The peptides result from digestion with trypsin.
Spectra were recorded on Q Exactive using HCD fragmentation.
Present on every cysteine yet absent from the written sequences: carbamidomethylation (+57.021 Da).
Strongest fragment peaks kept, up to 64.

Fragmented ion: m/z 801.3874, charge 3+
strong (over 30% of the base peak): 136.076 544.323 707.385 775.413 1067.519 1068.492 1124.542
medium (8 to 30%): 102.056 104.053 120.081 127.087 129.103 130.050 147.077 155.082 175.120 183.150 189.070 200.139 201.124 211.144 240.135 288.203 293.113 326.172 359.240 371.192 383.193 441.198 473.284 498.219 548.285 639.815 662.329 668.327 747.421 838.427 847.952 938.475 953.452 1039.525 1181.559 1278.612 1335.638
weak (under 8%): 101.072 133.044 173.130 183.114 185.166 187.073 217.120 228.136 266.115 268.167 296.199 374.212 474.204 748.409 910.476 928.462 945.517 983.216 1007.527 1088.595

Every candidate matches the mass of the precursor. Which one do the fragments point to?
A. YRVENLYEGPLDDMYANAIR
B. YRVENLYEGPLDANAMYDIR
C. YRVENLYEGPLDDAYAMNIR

Option: A; peptide: YRVENLYEGPLDDMYANAIR.

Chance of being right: 0.99
Fragment ions: {"102.056": "imm(E)", "104.053": "imm(M)", "127.087": "int(GP-CO)", "136.076": "imm(Y)", "155.082": "int(GP)", "175.120": "y1", "183.150": "int(PL-CO)", "187.073": "int(EG)", "200.139": "int(NL-CO)", "211.144": "int(PL)", "228.136": "int(NL)", "268.167": "int(GPL)", "288.203": "y2", "293.113": "int(YE)", "326.172": "int(PLD)", "359.240": "y3", "383.193": "int(GPLD)", "441.198": "int(PLDD)", "473.284": "y4", "544.323": "y5", "548.285": "b4", "639.815": "y11++", "662.329": "b5", "668.327": "y12++", "707.385": "y6", "747.421": "a6", "775.413": "b6", "838.427": "y7", "910.476": "a7", "938.475": "b7", "953.452": "y8", "1039.525": "a8", "1067.519": "b8", "1068.492": "y9", "1124.542": "b9", "1181.559": "y10", "1278.612": "y11", "1335.638": "y12"}